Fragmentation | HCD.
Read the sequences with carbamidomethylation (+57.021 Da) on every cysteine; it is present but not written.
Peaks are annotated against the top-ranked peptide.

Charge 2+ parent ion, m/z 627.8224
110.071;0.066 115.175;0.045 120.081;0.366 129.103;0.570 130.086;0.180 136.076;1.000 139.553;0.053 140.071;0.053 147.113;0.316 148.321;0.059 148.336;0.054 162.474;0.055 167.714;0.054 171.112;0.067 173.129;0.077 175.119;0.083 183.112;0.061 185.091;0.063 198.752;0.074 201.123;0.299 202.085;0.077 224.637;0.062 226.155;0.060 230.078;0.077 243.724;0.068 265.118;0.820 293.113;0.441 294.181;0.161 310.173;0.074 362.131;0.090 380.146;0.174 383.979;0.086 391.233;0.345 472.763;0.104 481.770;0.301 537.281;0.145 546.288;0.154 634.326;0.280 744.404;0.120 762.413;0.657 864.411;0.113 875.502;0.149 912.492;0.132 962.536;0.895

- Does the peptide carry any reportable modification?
  No, there is none to report.

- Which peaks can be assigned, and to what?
  120.081 is immonium F | 129.103 is y1-H2O | 130.086 is y1-NH3 | 136.076 is immonium Y | 147.113 is y1 | 173.129 is int SI-CO | 183.112 is int SI-H2O | 201.123 is int SI | 265.118 is a2 | 293.113 is b2 | 294.181 is y2 | 362.131 is b3-H2O | 380.146 is b3 | 391.233 is y3 | 472.763 is y8-H2O^2 | 481.770 is y8^2 | 537.281 is y9-H2O^2 | 546.288 is y9^2 | 634.326 is y5 | 744.404 is y6-H2O | 762.413 is y6 | 864.411 is b7 | 875.502 is y7 | 962.536 is y8

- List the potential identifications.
  YESIKNEPFK
Conf.: confident

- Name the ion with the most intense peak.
  The signal at m/z 136.076 is annotated immonium Y: the immonium ion of tyrosine.

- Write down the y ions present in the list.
  y1, y2, y3, y5, y6, y7, y8 and y9.